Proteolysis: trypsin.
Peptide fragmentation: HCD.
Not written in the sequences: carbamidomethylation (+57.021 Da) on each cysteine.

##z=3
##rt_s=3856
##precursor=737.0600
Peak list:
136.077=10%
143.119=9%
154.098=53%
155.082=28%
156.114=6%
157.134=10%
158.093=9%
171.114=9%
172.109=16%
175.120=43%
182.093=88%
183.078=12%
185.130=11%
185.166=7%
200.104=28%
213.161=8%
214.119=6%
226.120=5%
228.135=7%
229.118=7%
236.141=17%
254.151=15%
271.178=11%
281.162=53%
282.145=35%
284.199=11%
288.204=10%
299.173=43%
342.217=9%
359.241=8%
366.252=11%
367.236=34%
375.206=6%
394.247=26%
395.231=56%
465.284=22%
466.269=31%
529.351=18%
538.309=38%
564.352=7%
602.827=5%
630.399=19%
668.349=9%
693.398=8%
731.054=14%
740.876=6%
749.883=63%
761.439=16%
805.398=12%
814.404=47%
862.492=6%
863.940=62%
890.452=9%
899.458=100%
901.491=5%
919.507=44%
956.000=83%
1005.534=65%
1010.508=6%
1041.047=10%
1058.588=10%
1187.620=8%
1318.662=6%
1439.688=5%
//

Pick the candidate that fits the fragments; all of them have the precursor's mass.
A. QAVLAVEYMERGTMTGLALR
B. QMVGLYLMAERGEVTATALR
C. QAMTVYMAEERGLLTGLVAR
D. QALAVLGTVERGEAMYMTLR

The peptide is QAVLAVEYMERGTMTGLALR (A). Ion matches (b and y): 20 for A, 4 for B, 4 for C and 7 for D.

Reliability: 99%
Ions assigned:
ion	m/z
immonium Y	136.077
int AV-CO	143.119
int LA-CO	157.134
y1-NH3	158.093
int AV	171.114
a2	172.109
y1	175.120
b2-H2O	182.093
b2-NH3	183.078
int LA	185.130
int VL-CO	185.166
b2	200.104
int VL	213.161
int VE	229.118
a3	271.178
b3-H2O	281.162
b3-NH3	282.145
int AVL	284.199
y2	288.204
b3	299.173
y3-NH3	342.217
y3	359.241
b4-H2O	394.247
b4-NH3	395.231
b5-H2O	465.284
b5-NH3	466.269
y5	529.351
y10^2	538.309
b6-H2O	564.352
y11^2	602.827
y6	630.399
y12^2	668.349
b7-H2O	693.398
precursor-H2O^3	731.054
y13-H2O^2	740.876
y13^2	749.883
y7	761.439
y14-H2O^2	805.398
y14^2	814.404
y8	862.492
y15^2	863.940
y16-H2O^2	890.452
y16^2	899.458
y9-H2O	901.491
y9	919.507
y17^2	956.000
y18^2	1005.534
y19^2	1041.047
y10-NH3	1058.588
y11-NH3	1187.620
y12-NH3	1318.662